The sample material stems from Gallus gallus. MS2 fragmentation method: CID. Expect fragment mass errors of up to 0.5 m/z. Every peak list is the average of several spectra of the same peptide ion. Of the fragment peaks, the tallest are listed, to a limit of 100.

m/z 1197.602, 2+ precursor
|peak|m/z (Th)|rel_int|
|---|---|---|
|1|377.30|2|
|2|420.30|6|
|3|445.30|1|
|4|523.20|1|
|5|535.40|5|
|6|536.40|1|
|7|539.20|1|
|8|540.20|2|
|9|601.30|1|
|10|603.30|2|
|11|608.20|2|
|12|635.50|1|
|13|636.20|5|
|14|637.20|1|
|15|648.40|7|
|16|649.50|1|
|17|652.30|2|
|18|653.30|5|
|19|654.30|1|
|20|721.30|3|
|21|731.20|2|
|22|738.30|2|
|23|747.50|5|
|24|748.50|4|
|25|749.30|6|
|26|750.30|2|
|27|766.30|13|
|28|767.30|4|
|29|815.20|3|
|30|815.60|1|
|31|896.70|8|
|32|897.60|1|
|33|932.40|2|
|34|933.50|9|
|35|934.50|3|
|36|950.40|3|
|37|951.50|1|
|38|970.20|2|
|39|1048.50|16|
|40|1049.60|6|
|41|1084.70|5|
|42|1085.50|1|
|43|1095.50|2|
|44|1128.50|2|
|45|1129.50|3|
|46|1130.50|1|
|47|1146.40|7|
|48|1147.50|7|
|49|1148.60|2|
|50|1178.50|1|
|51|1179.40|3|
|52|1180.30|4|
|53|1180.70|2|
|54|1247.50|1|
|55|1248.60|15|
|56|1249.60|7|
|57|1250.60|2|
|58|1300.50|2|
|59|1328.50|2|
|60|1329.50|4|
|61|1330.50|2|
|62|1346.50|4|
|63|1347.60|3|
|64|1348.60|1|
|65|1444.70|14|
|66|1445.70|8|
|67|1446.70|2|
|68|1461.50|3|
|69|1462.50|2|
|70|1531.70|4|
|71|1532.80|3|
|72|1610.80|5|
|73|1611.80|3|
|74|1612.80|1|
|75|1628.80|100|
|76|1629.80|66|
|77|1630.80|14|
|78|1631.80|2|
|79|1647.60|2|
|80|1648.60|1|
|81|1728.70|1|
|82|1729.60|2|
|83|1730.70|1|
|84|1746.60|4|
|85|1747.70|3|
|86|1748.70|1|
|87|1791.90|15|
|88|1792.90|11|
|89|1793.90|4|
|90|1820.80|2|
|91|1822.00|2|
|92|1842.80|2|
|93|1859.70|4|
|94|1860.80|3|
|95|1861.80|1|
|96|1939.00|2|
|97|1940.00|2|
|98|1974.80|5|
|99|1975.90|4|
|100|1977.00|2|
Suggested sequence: LINDFYPSPVTVDWVIDGSTR, 99%
Modifications: none
Elemental formula: C110H164N26O34
Cleavages seen: 12 of 20
Species: Gallus gallus
Order taken from the database: N3-D4, P9-V10, T11-V12, D13-W14, G18-R21
Peak assignments: 420.30 is y4 | 535.40 is y5 | 536.40 is y5 13C | 603.30 is b5 | 648.40 is y6 | 649.50 is y6 13C | 747.50 is y7 | 749.30 is b6-NH3 | 750.30 is b6-NH3 13C | 766.30 is b6 | 767.30 is b6 13C | 815.20 is y15++ | 896.70 is y16++ | 933.50 is y8 or b8-NH3 | 950.40 is b8 | 951.50 is b8 13C | 970.20 is y17++ | 1048.50 is y9 | 1049.60 is y9 13C | 1084.70 is y19++ | 1146.40 is b10 | 1248.60 is y11 | 1249.60 is y11 13C | 1346.50 is b12 | 1444.70 is y13 | 1445.70 is y13 13C | 1531.70 is y14 | 1532.80 is y14 13C | 1610.80 is y15-H2O | 1628.80 is y15 | 1629.80 is y15 13C | 1791.90 is y16 | 1792.90 is y16 13C | 1974.80 is b17 | 1975.90 is b17 13C